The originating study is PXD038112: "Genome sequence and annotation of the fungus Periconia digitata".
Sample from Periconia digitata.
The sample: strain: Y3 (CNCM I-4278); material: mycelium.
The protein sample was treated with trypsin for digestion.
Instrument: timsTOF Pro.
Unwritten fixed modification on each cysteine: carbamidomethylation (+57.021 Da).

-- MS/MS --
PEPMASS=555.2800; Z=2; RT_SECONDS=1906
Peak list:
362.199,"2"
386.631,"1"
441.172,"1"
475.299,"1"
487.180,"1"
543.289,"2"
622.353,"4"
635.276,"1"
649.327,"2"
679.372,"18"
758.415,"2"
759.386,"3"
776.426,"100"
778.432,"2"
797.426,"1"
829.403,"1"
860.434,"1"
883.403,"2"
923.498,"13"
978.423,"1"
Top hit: DAFPGFLQSK
Probability correct: 99%
Precursor mass error: -8.9 ppm
Intensity explained: 91%
Bonds covered: 6 of 9
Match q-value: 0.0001
From protein: RGS domain-containing protein (PDIGIT_LOCUS12645, A0A9W4XSX8)
Protein positions: 236-245
Species: Periconia digitata
Peaks accounted for:
362.199,y3
622.353,y5
679.372,y6
776.426,y7
923.498,y8
635.276,b6
758.415,y7-H2O
759.386,y7-NH3
543.289,PGFLQ internal